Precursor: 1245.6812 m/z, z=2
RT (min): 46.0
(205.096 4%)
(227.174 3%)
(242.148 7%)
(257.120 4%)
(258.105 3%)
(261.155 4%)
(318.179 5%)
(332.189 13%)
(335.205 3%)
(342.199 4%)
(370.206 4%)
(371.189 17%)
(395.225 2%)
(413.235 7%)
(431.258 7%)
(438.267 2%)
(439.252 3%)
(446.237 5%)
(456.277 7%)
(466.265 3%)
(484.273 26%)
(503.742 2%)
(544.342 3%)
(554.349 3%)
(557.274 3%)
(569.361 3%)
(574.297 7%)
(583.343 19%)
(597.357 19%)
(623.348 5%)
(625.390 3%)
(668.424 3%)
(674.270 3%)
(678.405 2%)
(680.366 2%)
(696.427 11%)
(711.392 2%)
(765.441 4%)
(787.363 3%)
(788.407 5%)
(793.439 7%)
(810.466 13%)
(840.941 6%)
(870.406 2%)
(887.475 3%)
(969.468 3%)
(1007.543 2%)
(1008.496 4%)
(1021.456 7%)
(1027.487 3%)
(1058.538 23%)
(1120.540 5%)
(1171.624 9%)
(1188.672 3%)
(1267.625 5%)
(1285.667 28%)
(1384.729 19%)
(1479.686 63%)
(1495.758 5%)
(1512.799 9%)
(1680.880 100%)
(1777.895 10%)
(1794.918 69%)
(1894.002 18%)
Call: IAADLLVNPAQVNIGNVDELVANK, very high
Share of listed intensity explained: 71%
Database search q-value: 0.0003
Neutral mass: 2489.348 Da
Order not shown by the fragments: I1-D4, P9-A10, G15-N16, D18-E19, N23-K24
Ion assignments:
(205.096 4%) "unknown"
(227.174 3%) "int LL"
(242.148 7%) "unknown"
(257.120 4%) "unknown"
(258.105 3%) "int AAD"
(261.155 4%) "y2"
(318.179 5%) "unknown"
(332.189 13%) "y3"
(335.205 3%) "unknown"
(342.199 4%) "int DLL"
(370.206 4%) "unknown"
(371.189 17%) "b4"
(395.225 2%) "unknown"
(413.235 7%) "int ADLL"
(431.258 7%) "y4"
(438.267 2%) "unknown"
(439.252 3%) "unknown"
(446.237 5%) "unknown"
(456.277 7%) "a5"
(466.265 3%) "b5-18"
(484.273 26%) "b5"
(503.742 2%) "unknown"
(544.342 3%) "y5"
(554.349 3%) "unknown"
(557.274 3%) "unknown"
(569.361 3%) "a6"
(574.297 7%) "unknown"
(583.343 19%) "unknown"
(597.357 19%) "b6"
(623.348 5%) "int PAQVNI"
(625.390 3%) "unknown"
(668.424 3%) "unknown"
(674.270 3%) "unknown"
(678.405 2%) "b7-18"
(680.366 2%) "unknown"
(696.427 11%) "b7"
(711.392 2%) "unknown"
(765.441 4%) "unknown"
(787.363 3%) "unknown"
(788.407 5%) "y7"
(793.439 7%) "b8-17"
(810.466 13%) "b8"
(840.941 6%) "y16(2+)"
(870.406 2%) "unknown"
(887.475 3%) "y8"
(969.468 3%) "unknown"
(1007.543 2%) "unknown"
(1008.496 4%) "unknown"
(1021.456 7%) "unknown"
(1027.487 3%) "unknown"
(1058.538 23%) "y10"
(1120.540 5%) "unknown"
(1171.624 9%) "y11"
(1188.672 3%) "unknown"
(1267.625 5%) "unknown"
(1285.667 28%) "y12"
(1384.729 19%) "y13"
(1479.686 63%) "unknown"
(1495.758 5%) "y14-17"
(1512.799 9%) "y14"
(1680.880 100%) "y16"
(1777.895 10%) "y17-17"
(1794.918 69%) "y17"
(1894.002 18%) "y18"

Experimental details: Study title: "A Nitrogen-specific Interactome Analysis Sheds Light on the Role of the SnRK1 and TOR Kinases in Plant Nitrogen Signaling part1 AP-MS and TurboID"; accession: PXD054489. Source species: Arabidopsis thaliana. Sample details: strain: PSB-D cell culture; material: cell suspension culture cells. Peptides were generated by digestion with trypsin. MS instrument: Q Exactive.